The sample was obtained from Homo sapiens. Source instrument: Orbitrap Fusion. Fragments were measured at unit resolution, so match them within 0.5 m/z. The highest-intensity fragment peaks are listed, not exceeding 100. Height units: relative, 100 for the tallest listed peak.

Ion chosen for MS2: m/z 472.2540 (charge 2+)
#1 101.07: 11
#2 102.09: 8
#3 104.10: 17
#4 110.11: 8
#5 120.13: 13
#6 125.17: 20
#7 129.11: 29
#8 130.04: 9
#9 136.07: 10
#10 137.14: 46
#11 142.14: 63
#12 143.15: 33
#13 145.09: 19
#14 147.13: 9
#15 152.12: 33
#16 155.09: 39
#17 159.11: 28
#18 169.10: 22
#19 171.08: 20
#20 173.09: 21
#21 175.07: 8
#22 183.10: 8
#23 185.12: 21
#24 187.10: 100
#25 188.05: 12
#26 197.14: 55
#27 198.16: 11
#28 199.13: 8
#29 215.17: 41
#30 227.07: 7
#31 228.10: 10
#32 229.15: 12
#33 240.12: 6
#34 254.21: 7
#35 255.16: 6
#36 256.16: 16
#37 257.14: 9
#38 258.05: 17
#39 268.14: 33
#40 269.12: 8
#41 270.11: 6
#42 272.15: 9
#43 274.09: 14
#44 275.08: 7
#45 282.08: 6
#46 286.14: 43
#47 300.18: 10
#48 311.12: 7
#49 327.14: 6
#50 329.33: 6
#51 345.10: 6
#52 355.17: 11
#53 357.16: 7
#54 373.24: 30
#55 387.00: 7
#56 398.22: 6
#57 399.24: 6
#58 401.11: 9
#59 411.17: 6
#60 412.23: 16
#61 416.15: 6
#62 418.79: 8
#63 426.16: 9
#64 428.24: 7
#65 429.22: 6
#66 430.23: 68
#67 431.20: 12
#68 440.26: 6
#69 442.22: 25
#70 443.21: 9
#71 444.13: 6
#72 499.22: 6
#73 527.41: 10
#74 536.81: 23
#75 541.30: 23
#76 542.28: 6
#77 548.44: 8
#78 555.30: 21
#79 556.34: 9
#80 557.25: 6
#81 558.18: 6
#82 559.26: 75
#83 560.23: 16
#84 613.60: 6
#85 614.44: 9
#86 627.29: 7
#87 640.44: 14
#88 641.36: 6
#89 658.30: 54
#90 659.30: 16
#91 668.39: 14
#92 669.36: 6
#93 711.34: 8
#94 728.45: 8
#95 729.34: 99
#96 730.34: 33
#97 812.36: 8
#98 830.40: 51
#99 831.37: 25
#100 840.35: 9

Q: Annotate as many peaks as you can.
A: 155.09 = y1; 373.24 = y3; 430.23 = y4; 559.26 = y5; 658.30 = y6; 729.34 = y7; 830.40 = y8; 215.17 = b2; 137.14 = y1-18; 355.17 = y3-18; 412.23 = y4-18; 711.34 = y7-18; 812.36 = y8-18; 197.14 = b2-18; 187.10 = a2; 268.14 = y2-18 or b3-18; 286.14 = y2 or b3; 104.10 = immonium M; 431.20 = y4 iso1; 560.23 = y5 iso1; 659.30 = y6 iso1; 730.34 = y7 iso1; 831.37 = y8 iso1

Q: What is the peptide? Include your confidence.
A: LTAVEGSMK[+8.0142] (99%)

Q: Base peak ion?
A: m/z 187.10 = a2; the first 2 residues (LT), charge 1+, minus CO.

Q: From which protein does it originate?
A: Enhancer of mRNA-decapping protein 4 (EDC4, Q6P2E9), residues 1074 to 1082.